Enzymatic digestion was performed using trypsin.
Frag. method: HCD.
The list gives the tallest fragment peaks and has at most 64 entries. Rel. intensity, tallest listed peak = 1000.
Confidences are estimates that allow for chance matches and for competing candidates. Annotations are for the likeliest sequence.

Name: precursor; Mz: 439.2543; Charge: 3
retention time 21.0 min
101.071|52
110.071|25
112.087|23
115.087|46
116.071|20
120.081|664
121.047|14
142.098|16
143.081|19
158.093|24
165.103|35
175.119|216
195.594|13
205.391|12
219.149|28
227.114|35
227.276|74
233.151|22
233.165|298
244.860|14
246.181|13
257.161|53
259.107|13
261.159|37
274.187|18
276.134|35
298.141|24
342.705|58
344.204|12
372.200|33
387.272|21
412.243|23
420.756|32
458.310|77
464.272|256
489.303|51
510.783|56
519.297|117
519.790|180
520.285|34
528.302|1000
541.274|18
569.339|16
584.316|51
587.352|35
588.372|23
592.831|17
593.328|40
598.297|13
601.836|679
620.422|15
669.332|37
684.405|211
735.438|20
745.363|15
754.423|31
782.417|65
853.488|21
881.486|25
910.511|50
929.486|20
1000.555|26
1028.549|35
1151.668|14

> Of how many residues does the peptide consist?
11 residues in total.

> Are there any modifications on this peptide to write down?
No, none.

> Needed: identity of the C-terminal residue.
Arginine, symbol R.

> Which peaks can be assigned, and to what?
y9²⁺ 528.302
y10²⁺ 601.836
immonium F 120.081
a2 233.165
y8²⁺ 464.272
y1 175.119
y6 684.405
y9-NH3²⁺ 519.790
y9-H2O²⁺ 519.297
y4 458.310
y6²⁺ 342.705
y2-NH3 257.161
immonium Q 101.071
y8-NH3 910.511
y10-NH3²⁺ 593.328
b2 261.159
internal FQ 276.134
y5 587.352
internal QSR 372.200
y7²⁺ 420.756
y1-NH3 158.093
internal PEA 298.141
immonium R-NH3 112.087
y7-NH3²⁺ 412.243
y3 387.272
b8 929.486
y2 274.187
y10-H2O²⁺ 592.831
y5-H2O 569.339

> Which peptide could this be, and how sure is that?
LFQSRPEAIVR
Est. probability: 99%